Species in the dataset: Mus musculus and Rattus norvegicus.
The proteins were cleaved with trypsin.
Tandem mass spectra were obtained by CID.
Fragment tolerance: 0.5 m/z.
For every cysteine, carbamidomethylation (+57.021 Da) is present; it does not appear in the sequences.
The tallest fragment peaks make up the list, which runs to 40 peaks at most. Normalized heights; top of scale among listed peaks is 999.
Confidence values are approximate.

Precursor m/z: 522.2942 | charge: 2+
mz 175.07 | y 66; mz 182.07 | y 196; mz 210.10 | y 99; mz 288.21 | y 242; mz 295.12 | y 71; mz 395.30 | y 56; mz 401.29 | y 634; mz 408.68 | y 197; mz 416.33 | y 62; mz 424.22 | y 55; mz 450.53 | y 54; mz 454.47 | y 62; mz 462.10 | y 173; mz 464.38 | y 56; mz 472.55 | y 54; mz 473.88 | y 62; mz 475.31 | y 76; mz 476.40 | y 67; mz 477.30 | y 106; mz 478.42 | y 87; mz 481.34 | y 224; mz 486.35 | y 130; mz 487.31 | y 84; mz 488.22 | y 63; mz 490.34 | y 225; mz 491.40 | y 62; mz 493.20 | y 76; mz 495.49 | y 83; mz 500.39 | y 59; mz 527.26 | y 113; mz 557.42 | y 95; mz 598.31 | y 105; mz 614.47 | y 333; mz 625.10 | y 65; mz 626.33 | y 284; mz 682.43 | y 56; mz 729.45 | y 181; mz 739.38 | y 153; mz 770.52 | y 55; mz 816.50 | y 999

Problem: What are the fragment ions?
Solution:
m/z 175.07: y1
m/z 288.21: y2
m/z 401.29: y3
m/z 500.39: y4
m/z 557.42: y5
m/z 614.47: y6
m/z 729.45: y7
m/z 816.50: y8
m/z 408.68: y8 2+
m/z 210.10: b2-H2O
m/z 527.26: b6-NH3
m/z 626.33: b7-NH3
m/z 739.38: b8-NH3

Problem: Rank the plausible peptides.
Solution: QVSS(+27.99)GGVLLR - strong, 85%